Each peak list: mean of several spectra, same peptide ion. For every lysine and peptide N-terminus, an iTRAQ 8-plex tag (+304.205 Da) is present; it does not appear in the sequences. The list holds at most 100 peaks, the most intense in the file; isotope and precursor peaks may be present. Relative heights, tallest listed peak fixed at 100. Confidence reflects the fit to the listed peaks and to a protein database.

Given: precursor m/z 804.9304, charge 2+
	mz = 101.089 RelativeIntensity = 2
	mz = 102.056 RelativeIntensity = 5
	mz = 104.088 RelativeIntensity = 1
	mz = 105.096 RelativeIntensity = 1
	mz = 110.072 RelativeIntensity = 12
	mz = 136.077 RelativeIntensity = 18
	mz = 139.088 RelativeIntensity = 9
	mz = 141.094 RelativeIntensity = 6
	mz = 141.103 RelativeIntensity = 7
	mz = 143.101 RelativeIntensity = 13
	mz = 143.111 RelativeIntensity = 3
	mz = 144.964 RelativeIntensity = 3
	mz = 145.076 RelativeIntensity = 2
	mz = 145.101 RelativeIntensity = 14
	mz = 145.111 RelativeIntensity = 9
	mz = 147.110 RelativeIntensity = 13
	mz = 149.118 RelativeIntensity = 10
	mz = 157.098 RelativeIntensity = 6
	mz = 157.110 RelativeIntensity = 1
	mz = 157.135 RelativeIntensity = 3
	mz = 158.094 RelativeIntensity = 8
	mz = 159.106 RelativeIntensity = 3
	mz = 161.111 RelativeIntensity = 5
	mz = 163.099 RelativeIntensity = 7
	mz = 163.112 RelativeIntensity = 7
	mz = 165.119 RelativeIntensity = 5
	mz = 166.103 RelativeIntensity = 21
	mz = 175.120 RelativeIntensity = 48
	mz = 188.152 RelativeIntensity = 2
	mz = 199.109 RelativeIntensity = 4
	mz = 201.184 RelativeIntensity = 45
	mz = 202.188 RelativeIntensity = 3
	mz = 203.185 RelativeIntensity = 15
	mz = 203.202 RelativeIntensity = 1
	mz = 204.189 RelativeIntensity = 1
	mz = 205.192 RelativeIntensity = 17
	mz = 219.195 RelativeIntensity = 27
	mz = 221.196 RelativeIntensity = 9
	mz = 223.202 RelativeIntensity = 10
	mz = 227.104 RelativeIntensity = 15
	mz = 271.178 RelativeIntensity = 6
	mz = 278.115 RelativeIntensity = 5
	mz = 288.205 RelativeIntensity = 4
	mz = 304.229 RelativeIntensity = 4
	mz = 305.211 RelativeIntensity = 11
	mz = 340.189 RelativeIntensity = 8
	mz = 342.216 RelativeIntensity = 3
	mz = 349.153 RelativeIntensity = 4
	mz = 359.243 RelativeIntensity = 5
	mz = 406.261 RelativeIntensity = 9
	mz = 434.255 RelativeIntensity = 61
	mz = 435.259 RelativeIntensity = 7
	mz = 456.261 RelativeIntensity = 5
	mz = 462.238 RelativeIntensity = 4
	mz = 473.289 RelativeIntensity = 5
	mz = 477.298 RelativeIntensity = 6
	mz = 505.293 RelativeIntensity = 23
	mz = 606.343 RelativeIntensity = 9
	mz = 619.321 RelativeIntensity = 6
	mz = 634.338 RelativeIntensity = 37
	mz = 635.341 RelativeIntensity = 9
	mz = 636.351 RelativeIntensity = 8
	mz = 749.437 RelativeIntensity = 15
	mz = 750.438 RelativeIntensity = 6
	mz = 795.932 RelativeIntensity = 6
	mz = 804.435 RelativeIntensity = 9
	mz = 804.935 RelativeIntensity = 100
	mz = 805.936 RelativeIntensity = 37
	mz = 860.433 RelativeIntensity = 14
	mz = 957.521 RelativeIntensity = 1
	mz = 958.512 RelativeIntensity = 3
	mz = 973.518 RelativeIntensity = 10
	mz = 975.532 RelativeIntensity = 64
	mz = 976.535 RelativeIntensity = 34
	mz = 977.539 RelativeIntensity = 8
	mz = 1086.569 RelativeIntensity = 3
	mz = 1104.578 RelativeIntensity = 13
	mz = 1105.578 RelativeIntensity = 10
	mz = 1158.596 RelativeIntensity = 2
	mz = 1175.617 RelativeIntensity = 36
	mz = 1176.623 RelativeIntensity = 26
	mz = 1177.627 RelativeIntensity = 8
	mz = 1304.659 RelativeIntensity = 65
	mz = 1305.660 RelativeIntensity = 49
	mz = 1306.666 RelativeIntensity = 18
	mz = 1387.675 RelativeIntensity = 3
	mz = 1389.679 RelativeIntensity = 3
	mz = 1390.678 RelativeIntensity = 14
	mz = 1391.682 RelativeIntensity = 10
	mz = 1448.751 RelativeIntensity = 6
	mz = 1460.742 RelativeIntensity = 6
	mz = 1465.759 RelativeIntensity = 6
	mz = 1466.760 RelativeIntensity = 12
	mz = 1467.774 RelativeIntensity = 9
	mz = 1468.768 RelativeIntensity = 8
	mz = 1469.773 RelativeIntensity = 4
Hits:
1. EAEPEIYNAIR (confidence 99%)
Calculated monoisotopic mass: 1607.8462 Da; Share of listed intensity explained: 65%; Residues whose order the peaks leave open: P4-E5
What each peak is: 804.935 is prec 2+, 1304.659 is b9-NH3, 975.532 is y8, 434.255 is b1, 1305.660 is b9-NH3 isotope, 175.120 is y1, 634.338 is b3, 1175.617 is y10, 976.535 is y8 isotope, 1176.623 is y10 isotope, 505.293 is b2, 136.077 is immonium Y, 1306.666 is b9-NH3 2nd isotope, 227.104 is int. EP, 749.437 is y6, 860.433 is b5, 1104.578 is y9, 305.211 is intact tag, 1105.578 is y9 isotope, 973.518 is b6, 606.343 is a3, 406.261 is a1, 635.341 is b3 isotope, 158.094 is y1-NH3, 1177.627 is y10 2nd isotope, 977.539 is y8 2nd isotope, 340.189 is int. PEI, 435.259 is b1 isotope, 619.321 is y5-NH3, 271.178 is y2-NH3, 795.932 is prec-H2O 2+, 750.438 is y6 isotope, 477.298 is a2, 473.289 is y4, 456.261 is y4-NH3, 278.115 is int. YN, 102.056 is immonium E, 359.243 is y3, 462.238 is int. IYNA, 349.153 is int. YNA, 199.109 is int. EP-CO, 288.205 is y2, 958.512 is y8-NH3, 1086.569 is y9-H2O, 342.216 is y3-NH3, 1158.596 is y10-NH3, 157.110 is y1-H2O, 957.521 is y8-H2O

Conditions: This one is from Escherichia coli. The method of fragmentation was HCD.